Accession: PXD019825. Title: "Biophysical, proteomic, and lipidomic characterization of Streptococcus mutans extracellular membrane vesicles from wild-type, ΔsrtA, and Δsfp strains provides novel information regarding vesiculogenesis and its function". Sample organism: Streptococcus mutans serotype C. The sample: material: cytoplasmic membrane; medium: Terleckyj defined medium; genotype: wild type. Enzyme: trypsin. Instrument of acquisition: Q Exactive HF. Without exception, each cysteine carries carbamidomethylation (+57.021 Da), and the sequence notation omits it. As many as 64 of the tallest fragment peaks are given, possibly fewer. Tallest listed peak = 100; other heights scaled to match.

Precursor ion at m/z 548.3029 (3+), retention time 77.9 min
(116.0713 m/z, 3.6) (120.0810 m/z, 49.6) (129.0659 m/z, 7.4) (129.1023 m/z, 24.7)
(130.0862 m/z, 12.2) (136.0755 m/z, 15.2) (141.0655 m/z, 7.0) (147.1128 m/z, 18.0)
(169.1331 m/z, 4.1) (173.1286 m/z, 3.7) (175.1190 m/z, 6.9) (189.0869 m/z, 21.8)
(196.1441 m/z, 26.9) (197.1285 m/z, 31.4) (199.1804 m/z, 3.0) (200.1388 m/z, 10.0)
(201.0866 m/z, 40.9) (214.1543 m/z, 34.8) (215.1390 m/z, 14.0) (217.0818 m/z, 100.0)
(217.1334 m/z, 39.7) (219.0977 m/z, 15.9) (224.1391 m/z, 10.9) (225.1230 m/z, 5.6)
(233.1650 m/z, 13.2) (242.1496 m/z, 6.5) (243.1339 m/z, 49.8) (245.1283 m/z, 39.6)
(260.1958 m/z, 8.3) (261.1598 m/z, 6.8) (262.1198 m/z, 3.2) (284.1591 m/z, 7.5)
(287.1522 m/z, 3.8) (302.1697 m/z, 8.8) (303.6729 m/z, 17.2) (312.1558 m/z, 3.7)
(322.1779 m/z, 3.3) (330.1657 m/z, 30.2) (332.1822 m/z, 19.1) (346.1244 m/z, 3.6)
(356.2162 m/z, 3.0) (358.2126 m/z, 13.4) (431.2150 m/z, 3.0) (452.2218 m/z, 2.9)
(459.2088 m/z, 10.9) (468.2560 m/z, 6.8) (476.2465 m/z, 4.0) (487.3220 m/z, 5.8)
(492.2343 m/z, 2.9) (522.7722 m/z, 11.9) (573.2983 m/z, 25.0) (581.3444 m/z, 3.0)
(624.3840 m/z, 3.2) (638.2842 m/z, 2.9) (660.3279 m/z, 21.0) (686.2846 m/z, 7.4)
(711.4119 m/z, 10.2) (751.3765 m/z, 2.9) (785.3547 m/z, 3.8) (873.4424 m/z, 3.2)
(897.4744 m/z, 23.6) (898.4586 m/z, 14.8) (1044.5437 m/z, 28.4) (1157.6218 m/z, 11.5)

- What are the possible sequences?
  QLPFLFGESHQVLK [almost certain]

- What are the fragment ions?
  147.11 y1, 260.20 y2, 487.32 y4, 624.38 y5, 711.41 y6, 356.22 y6(2+), 897.47 y8, 1044.54 y9, 522.77 y9(2+), 1157.62 y10, 242.15 b2, 129.10 y1-H2O, 130.09 y1-NH3, 224.14 b2-H2O, 225.12 b2-NH3, 322.18 b3-NH3, 468.26 b4-H2O, 581.34 b5-H2O, 214.15 a2, 358.21 int. LPF, 452.22 int. SHQV, 120.08 immonium F

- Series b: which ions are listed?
  b2.

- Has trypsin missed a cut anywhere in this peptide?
  No missed cleavages.

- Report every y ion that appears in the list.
  y1, y2, y4, y5, y6, y8, y9 and y10.

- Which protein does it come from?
  ATP phosphoribosyltransferase regulatory subunit (hisZ, Q8DTQ5), residues 206 to 219.